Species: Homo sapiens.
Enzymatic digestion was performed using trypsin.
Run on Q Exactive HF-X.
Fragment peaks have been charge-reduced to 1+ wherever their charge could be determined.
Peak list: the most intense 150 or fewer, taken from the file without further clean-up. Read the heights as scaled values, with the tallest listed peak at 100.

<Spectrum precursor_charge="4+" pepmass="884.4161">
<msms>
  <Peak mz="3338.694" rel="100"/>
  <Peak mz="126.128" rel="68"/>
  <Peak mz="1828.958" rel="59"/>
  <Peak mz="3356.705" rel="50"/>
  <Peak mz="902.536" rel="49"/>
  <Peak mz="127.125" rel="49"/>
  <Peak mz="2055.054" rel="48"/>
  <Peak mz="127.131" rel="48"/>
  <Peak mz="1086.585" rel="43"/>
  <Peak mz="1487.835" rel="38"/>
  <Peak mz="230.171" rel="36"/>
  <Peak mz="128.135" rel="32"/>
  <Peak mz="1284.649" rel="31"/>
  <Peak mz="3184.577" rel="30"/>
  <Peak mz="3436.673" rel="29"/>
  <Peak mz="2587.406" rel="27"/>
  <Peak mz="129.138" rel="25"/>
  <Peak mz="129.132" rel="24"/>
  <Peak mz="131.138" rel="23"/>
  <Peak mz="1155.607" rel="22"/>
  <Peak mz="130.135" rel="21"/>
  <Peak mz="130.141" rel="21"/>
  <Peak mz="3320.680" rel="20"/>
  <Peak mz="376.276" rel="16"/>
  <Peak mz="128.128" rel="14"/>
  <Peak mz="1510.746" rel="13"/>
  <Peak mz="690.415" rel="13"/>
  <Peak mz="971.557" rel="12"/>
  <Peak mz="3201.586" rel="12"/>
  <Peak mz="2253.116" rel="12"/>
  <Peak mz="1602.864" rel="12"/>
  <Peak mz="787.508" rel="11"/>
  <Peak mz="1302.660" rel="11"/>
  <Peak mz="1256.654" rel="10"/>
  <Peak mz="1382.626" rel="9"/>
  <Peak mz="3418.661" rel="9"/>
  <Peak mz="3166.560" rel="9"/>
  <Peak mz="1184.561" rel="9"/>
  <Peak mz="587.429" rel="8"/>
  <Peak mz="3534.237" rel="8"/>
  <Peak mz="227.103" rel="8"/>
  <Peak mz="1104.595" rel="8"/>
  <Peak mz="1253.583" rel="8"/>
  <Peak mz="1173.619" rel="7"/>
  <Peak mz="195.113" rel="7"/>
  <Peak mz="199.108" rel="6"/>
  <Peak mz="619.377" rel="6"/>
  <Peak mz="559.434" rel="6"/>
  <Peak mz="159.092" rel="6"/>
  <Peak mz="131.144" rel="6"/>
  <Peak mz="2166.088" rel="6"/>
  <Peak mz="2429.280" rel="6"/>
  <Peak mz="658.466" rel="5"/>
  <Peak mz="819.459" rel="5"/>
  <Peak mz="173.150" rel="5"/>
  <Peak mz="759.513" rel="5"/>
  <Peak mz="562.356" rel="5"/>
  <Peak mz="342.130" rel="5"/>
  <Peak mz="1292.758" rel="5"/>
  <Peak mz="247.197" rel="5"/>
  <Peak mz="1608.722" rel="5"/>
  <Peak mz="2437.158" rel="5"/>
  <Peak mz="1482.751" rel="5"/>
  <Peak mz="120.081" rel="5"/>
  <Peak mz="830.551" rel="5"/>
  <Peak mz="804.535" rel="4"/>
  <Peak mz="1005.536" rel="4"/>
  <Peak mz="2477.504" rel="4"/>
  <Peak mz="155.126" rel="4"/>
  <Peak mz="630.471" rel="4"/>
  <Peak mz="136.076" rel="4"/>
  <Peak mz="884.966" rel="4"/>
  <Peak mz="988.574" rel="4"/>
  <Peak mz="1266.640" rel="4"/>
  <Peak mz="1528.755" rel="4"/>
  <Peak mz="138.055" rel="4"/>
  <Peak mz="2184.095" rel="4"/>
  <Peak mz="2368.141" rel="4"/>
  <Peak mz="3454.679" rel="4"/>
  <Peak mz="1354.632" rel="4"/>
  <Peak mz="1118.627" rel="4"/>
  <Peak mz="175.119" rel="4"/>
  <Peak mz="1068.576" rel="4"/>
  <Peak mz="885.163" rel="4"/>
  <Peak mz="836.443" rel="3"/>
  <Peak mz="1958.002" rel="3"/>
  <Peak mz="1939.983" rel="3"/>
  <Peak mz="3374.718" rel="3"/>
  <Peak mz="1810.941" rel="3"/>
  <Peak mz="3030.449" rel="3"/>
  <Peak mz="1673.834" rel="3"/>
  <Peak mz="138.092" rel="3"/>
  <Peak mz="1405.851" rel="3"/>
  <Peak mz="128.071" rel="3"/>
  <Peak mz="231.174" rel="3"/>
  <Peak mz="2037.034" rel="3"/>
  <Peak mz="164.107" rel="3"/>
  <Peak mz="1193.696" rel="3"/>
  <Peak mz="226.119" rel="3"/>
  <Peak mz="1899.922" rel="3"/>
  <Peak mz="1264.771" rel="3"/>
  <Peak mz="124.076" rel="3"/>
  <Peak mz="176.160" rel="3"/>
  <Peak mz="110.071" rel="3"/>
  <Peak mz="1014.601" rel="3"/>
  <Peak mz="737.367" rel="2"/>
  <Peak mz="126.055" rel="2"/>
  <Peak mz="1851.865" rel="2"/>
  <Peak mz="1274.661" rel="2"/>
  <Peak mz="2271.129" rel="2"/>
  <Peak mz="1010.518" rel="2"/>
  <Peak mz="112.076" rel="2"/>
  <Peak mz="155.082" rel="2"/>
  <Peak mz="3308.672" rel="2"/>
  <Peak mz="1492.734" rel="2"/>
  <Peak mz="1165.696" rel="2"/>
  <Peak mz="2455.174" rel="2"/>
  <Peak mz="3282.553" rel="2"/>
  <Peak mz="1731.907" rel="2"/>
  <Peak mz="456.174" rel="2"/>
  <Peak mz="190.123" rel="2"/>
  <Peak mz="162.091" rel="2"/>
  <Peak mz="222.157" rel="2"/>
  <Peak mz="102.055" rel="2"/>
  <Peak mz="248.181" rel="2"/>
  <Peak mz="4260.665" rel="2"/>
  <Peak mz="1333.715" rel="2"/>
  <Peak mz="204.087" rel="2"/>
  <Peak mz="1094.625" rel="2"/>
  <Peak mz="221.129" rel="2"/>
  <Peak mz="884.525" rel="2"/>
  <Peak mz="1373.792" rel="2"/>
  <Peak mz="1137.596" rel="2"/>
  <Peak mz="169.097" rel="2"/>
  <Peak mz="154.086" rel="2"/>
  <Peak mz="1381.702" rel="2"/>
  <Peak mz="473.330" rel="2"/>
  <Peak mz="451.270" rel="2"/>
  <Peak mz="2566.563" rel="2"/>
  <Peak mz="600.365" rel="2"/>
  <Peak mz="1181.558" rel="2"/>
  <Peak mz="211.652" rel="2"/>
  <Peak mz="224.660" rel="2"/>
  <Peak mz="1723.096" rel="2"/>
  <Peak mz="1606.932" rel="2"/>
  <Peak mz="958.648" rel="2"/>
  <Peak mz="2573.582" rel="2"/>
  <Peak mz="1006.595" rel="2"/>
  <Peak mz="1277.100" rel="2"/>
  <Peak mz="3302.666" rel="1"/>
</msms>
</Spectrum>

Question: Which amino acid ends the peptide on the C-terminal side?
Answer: Lysine, symbol K.

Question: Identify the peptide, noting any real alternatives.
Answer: (+229.16)-K(+229.16)AEDS(+79.97)DS(+79.97)EPEPEDNVRLWEAGWK(+229.16)
Estimated confidence: firm

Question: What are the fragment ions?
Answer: E immonium 102.055, reporter 126.128, reporter 127.125, reporter 127.131, reporter 128.128, reporter 128.135, reporter 129.132, reporter 129.138, reporter 130.135, reporter 130.141, reporter 131.138, reporter 131.144, W immonium 159.092, int EP-CO 199.108, int EP 227.103, cleaved tag 230.171, cleaved tag M+1 231.174, int PED 342.130, y(1) 376.276, int PEDN 456.174, a(1) 559.434, y(2) 562.356, b(1) 587.429, y(3) 619.377, a(2) 630.471, b(2) 658.466, y(4) 690.415, a(3) 759.513, b(3) 787.508, y(5) 819.459, b(4) 902.536, b(5)-H3PO4 971.557, y(6) 1005.536, b(6)-H3PO4 1086.585, y(7) 1118.627, b(6) 1184.561, b(7)-H3PO4 1253.583, y(9) 1373.792, b(8)-H3PO4 1382.626, y(10) 1487.835, y(11) 1602.864, b(10)-H3PO4 1608.722, y(12) 1731.907, y(13)-H2O 1810.941, y(13) 1828.958, y(14)-H2O 1939.983, y(14) 1958.002, y(15)-H2O 2037.034, y(15) 2055.054, y(16)-H2O 2166.088, y(16) 2184.095, y(17)-H3PO4 2253.116, y(18)-H3PO4 2368.141

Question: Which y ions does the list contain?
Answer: y1, y2, y3, y4, y5, y6, y7, y9, y10, y11, y12, y13, y14, y15 and y16.

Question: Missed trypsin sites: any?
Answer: n = 2; after K1 and R16.

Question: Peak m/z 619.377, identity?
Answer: The identity of the m/z 619.377 peak is y(3): the last 3 residues (GWK), charge 1+.

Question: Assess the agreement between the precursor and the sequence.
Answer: Theoretical m/z 884.4163; mass error -0.2 ppm.